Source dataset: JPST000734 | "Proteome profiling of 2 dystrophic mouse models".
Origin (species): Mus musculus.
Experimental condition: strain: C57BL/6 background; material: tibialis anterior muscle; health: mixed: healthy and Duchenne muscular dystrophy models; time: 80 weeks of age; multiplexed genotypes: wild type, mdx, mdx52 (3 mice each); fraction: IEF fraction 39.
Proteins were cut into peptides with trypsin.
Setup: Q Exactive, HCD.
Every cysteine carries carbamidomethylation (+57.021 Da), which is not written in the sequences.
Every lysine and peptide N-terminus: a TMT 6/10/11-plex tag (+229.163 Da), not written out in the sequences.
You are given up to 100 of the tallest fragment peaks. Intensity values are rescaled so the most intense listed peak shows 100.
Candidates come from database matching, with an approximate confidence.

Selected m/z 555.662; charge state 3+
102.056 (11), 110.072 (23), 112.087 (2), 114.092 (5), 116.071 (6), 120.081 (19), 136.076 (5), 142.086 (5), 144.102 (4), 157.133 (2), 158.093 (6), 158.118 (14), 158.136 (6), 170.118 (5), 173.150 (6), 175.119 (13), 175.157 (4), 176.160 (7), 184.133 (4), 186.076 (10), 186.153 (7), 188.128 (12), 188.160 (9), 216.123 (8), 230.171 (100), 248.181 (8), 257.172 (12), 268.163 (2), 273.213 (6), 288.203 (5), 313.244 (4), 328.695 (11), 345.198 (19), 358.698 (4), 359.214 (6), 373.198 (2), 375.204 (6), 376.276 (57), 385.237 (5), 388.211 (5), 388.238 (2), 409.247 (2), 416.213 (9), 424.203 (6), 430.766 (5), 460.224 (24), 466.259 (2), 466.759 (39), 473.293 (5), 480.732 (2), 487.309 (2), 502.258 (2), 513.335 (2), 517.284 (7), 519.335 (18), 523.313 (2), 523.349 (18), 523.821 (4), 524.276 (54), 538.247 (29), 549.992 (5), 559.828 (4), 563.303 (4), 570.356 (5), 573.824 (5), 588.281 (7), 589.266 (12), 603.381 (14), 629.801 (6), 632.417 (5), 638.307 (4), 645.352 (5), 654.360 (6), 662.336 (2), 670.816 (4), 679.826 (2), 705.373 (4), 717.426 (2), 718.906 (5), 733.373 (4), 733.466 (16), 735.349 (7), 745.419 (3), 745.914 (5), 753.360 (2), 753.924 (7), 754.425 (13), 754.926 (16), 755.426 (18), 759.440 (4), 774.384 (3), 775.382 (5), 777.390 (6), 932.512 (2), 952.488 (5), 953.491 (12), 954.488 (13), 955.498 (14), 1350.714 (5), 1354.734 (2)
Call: DDKDTIE[+14.0157]K
Confidence: 0.90
Not ruled out: -
Modified residues: methylation on E7
Molecular formula: C64[13C]12H128N13[15N]3O24
Theoretical neutral mass: 1663.9601 Da
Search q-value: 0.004
Annotated peaks: 230.171 = cleaved tag, 345.198 = b1, 376.276 = y1, 409.247 = b3^2+, 460.224 = b2, 466.759 = b4^2+, 517.284 = b5^2+, 519.335 = y2, 549.992 = precursor-NH3^3+, 573.824 = b6^2+, 603.381 = y6^2+, 632.417 = y3, 645.352 = b7^2+, 733.466 = y4, 932.512 = b4